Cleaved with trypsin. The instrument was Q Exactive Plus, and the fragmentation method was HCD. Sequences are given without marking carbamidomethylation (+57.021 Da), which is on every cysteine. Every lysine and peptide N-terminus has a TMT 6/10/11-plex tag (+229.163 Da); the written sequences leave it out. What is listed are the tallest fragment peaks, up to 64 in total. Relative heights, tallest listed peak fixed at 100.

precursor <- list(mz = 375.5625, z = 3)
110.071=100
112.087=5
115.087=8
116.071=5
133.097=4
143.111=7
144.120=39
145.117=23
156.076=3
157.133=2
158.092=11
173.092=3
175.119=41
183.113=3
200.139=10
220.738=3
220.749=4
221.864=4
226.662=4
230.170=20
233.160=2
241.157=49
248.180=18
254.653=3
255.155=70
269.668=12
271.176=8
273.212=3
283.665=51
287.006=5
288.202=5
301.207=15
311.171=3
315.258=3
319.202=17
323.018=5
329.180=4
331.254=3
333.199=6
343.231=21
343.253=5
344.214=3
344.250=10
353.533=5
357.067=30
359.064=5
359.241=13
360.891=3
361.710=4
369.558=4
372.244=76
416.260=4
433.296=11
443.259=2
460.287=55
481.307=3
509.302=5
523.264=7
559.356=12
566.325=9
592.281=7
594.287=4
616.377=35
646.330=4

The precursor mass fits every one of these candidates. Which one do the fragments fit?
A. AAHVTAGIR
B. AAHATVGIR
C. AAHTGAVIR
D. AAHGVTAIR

D, AAHGVTAIR.

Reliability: 0.99
Fragment annotation: 110.071 is imm H, 372.244 is b2, 255.155 is b3²⁺, 460.287 is y4, 283.665 is b4²⁺, 175.119 is y1, 616.377 is y6, 230.170 is intact tag, 301.207 is b1, 359.241 is y3, 559.356 is y5, 158.092 is y1-NH3, 344.250 is a2, 566.325 is b4, 271.176 is y2-NH3, 333.199 is b5²⁺, 112.087 is imm R-NH3, 509.302 is b3, 288.202 is y2, 369.558 is precursor-H2O³⁺, 329.180 is GVTA internal, 273.212 is a1, 173.092 is TA internal, 481.307 is a3, 443.259 is y4-NH3